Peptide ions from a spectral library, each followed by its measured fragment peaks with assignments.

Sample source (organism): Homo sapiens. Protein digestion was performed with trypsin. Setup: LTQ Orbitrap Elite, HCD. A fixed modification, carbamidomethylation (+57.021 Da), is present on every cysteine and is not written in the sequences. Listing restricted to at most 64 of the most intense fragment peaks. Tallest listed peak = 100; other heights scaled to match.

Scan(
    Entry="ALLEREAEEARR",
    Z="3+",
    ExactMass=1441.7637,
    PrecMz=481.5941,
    mass=np.array([102.055, 110.071, 112.087, 120.080, 129.102, 136.076, 147.113, 157.134, 166.087, 173.129, 175.119, 185.128, 201.124, 201.632, 266.153, 277.119, 307.009, 338.127, 339.513, 346.639, 366.193, 404.226, 414.548, 420.224, 453.293, 457.916, 475.590, 475.923, 484.253, 500.253, 508.766, 551.776, 564.774, 573.287, 599.804, 608.324, 608.813, 612.315, 612.806, 620.824, 621.315, 629.827, 634.831, 635.342, 643.839, 651.320, 656.367, 656.858, 664.878, 665.366, 677.856, 684.411, 686.371, 712.408, 713.388, 763.371, 847.397, 848.419, 857.417, 884.500, 912.475, 913.495, 1013.551, 1041.518]),
    abundance=np.array([7.3, 6.4, 10.2, 8.1, 20.4, 13.2, 5.0, 80.4, 10.6, 10.8, 44.5, 28.1, 7.4, 59.5, 19.6, 9.5, 4.8, 21.0, 7.5, 56.4, 16.0, 6.6, 5.5, 7.0, 13.7, 30.4, 10.4, 14.6, 6.0, 5.6, 7.3, 7.9, 37.2, 16.1, 8.6, 5.2, 13.5, 6.1, 9.6, 12.2, 100.0, 50.6, 12.4, 5.3, 23.6, 5.2, 5.5, 5.5, 4.9, 6.2, 22.5, 5.1, 17.9, 7.3, 6.8, 5.2, 12.1, 6.8, 4.9, 5.1, 9.5, 6.3, 6.8, 20.8]),
    ann=["imm. E", "", "imm. R-NH3", "", "", "", "", "a2", "", "", "y1", "b2", "", "y3++", "y4++", "", "", "", "", "", "y6++", "", "", "y10+++", "", "y11+++", "precursor-H2O+++", "precursor-NH3+++", "", "y8-NH3++", "y8++", "", "y9-NH3++", "y9++", "", "", "", "", "", "y10-H2O++", "y10-NH3++", "y10++", "b11++", "", "", "", "", "", "", "", "y11-NH3++", "", "y11++", "", "", "", "", "", "", "", "b8", "", "", "b9"]
)
P(correct): 99%